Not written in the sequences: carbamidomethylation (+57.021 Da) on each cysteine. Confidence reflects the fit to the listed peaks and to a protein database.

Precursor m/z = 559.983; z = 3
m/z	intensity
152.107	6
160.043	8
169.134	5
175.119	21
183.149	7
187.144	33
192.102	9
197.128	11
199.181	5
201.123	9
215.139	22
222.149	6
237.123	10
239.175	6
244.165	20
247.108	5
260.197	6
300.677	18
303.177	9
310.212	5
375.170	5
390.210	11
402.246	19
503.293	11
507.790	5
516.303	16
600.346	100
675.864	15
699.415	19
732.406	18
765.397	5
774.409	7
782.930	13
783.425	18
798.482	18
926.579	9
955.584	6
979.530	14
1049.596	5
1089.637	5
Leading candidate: LTICTYKVVPLSQR (almost certain)
Share of listed intensity explained: 72% | From protein: Serine-protein kinase ATM (ATM, Q13315) | Protein positions: 2750-2763 | Organism: Homo sapiens | Stretches of unproven order: C4-T5
Labelled peaks:
152.107	6	?
160.043	8	?
169.134	5	?
175.119	21	y1
183.149	7	?
187.144	33	a2
192.102	9	?
197.128	11	b2-H2O
199.181	5	?
201.123	9	int LS
215.139	22	b2
222.149	6	?
237.123	10	?
239.175	6	?
244.165	20	?
247.108	5	?
260.197	6	?
300.677	18	y5++
303.177	9	y2
310.212	5	b3-H2O
375.170	5	int TIC
390.210	11	y3
402.246	19	?
503.293	11	y4
507.790	5	?
516.303	16	?
600.346	100	y5
675.864	15	y11++
699.415	19	y6
732.406	18	y12++
765.397	5	?
774.409	7	y13-NH3++
782.930	13	y13++
783.425	18	y13++ 13C
798.482	18	y7
926.579	9	y8
955.584	6	?
979.530	14	b8
1049.596	5	?
1089.637	5	y9

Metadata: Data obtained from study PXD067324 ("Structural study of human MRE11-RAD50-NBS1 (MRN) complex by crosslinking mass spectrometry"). The sample under study is from Homo sapiens. The proteins were cleaved with trypsin. Spectra were acquired on Orbitrap Exploris 480. Processing: isotope clusters collapsed and converted to charge 1; other peaks left as measured.